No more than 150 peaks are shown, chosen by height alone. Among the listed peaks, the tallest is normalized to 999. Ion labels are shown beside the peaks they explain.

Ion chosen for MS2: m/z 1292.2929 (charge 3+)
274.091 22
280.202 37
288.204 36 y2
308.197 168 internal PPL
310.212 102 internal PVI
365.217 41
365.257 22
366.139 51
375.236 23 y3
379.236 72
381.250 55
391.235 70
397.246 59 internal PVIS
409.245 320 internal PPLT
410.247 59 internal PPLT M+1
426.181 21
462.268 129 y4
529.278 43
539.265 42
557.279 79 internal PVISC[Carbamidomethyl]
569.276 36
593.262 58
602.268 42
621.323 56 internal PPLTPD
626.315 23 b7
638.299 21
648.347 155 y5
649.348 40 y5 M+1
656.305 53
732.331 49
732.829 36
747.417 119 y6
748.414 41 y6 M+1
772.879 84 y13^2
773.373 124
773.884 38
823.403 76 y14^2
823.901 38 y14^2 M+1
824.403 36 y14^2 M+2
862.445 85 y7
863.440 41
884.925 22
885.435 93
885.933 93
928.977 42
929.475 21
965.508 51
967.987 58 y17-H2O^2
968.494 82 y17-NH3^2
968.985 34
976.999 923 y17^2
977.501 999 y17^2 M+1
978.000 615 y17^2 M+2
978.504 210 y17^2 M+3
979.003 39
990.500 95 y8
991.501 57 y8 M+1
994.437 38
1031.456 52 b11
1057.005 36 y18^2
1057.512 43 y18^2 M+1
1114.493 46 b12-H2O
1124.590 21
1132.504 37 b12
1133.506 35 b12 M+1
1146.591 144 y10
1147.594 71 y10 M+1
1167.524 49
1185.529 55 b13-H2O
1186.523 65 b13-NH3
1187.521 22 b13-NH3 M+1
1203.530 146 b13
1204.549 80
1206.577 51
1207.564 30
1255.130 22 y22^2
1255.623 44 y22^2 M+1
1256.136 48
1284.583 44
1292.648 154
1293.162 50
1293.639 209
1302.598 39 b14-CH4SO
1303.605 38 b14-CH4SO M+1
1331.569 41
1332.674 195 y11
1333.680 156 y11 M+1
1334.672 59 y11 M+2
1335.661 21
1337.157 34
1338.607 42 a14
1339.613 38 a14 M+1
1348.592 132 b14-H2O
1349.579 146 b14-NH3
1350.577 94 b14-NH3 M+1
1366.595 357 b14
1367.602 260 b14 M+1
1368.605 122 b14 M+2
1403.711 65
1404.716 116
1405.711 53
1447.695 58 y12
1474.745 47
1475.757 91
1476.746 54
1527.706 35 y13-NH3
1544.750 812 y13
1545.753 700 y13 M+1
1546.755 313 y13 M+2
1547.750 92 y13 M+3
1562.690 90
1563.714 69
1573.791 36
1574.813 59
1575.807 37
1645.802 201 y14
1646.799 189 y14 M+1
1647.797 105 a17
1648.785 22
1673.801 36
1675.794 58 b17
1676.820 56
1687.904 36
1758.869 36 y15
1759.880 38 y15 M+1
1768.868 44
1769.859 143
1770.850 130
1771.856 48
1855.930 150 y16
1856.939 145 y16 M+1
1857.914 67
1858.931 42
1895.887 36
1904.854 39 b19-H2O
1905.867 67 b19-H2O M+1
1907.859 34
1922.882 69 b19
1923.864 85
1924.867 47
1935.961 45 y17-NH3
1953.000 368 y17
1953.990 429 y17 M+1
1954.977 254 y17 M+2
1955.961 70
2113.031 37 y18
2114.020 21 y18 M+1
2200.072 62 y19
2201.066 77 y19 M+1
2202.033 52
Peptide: SN[Deamidated]GLGPVM[Oxidation]SGNTAYPVISC[Carbamidomethyl]PPLTPDWGVQDVWSSLR
Certainty: highly likely, 90%
Modified residues: deamidation on N2, oxidation on M8 and carbamidomethylation on C19 | Monoisotopic mass: 3873.8342 Da | Matched intensity: 75% | Bonds covered: 22 of 35 | Protein: Bifunctional phosphoribosylaminoimidazole carboxylase/phosphoribosylaminoimidazole succinocarboxamide synthetase (PAICS, P22234) | Position in protein: 332-367 | Protein's organism: Homo sapiens | Order not fixed by the main ion series: S1-V7, M8-N11, P15-I17, G27-V28, L35-R36

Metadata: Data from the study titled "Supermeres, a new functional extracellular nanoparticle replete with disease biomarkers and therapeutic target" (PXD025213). Sample species: Homo sapiens. Digestion of the proteins employed trypsin. For these measurements the instrument was Q Exactive Plus and fragmentation was done by HCD.